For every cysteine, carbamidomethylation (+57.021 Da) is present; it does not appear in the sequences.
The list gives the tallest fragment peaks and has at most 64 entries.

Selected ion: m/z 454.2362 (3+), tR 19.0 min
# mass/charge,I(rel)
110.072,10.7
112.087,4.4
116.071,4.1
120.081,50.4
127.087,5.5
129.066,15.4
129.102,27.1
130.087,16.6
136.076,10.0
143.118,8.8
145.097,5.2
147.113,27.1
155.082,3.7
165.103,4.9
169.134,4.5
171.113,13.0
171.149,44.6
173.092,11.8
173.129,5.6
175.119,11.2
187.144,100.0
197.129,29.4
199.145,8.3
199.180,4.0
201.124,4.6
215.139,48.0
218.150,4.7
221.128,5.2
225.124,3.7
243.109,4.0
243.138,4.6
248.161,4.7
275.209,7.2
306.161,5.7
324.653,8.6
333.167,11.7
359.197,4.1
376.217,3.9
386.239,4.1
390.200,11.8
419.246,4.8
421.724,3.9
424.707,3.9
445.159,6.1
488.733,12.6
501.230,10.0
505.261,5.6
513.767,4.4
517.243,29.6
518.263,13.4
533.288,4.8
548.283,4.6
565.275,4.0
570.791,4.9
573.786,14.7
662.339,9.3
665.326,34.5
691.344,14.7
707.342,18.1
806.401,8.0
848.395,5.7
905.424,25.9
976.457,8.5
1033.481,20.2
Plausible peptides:
1) TLLGAGGEEEEKK (99%)
Modified residues: none | Chemical formula: C57H97N15O23 | Error: -1.0 ppm | Matched intensity: 53% | Bonds covered: 9 of 12 | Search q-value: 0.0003 | Cleavage: one end was not made by the enzyme | Order not shown by the fragments: T1-L2, G7-E8
Identified fragments: {"int GA": 129.066, "y1-H2O": 129.102, "y1-NH3": 130.087, "int LG-CO": 143.118, "y1": 147.113, "int LG": 171.113, "a2": 187.144, "b2-H2O": 197.129, "b2": 215.139, "int GAGG": 243.109, "y2": 275.209, "y3-H2O": 386.239, "y7++": 424.707, "int GEEE": 445.159, "y9++": 488.733, "y10++": 517.243, "y4": 533.288, "y11-NH3++": 565.275, "y11++": 573.786, "y5": 662.339, "y7": 848.395, "y8": 905.424, "y9": 976.457, "y10": 1033.481}

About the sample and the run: Species in the dataset: Homo sapiens and Mus musculus. The sample: strain: C57BL/6; material: cerebellum; genotype: Sacs knockout; extract: whole tissue lysate (8 M urea); method: Orbitrap Exploris 480. Peptides were produced with trypsin as the protease. Spectra were acquired by HCD fragmentation.